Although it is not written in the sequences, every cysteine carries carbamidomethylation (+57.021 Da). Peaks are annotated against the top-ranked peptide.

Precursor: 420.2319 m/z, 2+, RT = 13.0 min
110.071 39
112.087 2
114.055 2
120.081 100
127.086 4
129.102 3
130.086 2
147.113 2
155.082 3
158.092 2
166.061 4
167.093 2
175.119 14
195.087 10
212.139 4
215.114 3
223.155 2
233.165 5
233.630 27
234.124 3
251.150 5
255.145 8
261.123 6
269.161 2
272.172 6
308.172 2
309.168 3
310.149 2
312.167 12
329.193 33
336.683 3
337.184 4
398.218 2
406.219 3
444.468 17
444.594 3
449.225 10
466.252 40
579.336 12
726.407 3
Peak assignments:
m/z 110.07: imm. H
m/z 112.09: imm. R-NH3
m/z 114.06: b1
m/z 120.08: imm. F
m/z 127.09: int GP-CO
m/z 155.08: int GP
m/z 158.09: y1-NH3
m/z 167.09: int HG-CO
m/z 175.12: y1
m/z 195.09: int HG
m/z 223.16: int IH-CO
m/z 233.63: y4++
m/z 251.15: int IH
m/z 255.15: y2-NH3
m/z 261.12: b2
m/z 272.17: y2
m/z 308.17: int IHG
m/z 312.17: y3-NH3
m/z 329.19: y3
m/z 398.22: int FIH
m/z 449.23: y4-NH3
m/z 466.25: y4
m/z 579.34: y5
m/z 726.41: y6
What it could be:
1. [Acetyl]-AFIHGPR - 99%
Modifications: acetylation on the N-terminus
Theoretical neutral mass: 838.4450 Da
Precursor error: +5.1 ppm
Protein match: Cytochrome b-c1 complex subunit Rieske, mitochondrial (CSKR_108053, A0A8T1M632)
Protein positions: 2-8
Protein's organism: Clonorchis sinensis

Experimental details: Organisms in this study: Rattus norvegicus and Clonorchis sinensis. Recorded for this sample: time: adult stage. enzyme=trypsin. Run on LTQ Orbitrap Elite.